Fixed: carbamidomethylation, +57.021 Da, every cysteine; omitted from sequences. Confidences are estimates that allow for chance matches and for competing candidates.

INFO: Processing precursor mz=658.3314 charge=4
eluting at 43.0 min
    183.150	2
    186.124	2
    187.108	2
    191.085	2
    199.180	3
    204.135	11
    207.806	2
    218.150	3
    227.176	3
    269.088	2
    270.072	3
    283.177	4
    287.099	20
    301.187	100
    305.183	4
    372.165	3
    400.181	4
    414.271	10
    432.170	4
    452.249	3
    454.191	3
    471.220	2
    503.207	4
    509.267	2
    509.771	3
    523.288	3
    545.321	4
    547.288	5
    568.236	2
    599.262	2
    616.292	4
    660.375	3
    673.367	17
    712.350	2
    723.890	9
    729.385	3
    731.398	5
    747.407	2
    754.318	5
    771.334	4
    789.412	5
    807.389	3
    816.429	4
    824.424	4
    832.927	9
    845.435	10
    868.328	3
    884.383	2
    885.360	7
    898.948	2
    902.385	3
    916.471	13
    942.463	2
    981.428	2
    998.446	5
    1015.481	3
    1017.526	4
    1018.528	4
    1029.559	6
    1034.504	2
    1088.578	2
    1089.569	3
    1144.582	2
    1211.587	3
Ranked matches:
- KFDGVLSSMSMTPARQEQIAFSAK with an M+1 precursor: 0.90
Formula: C114H185N31O36S2
Cleavages seen: 11 of 23
Observed mass: 2629.296 Da (M+1 peak)
Order not shown by the fragments: K1-V5, S8-M9, P13-I19, A23-K24
Ions assigned:
218.150 → y2
305.183 → y3
452.249 → y4
523.288 → y5
547.288 → b5
660.375 → b6
673.367 → y12++
723.890 → y13++
747.407 → b7
789.412 → y14++
816.429 → b8-H2O
832.927 → y15++
1034.504 → b10-H2O

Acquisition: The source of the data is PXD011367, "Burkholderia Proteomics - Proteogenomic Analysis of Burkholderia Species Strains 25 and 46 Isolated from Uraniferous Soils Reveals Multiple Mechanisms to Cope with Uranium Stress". Sample organism: Burkholderia sp. H5.7(2011). Sample details: strain: SRS-46; genome: SAMN08567954; material: cells; treatment: untreated (no uranium); dose: 0 µM uranium; time: 1 day; medium: 4 M medium with 0.04% yeast extract. Peptides were produced with trypsin as the protease. Recorded on Q Exactive.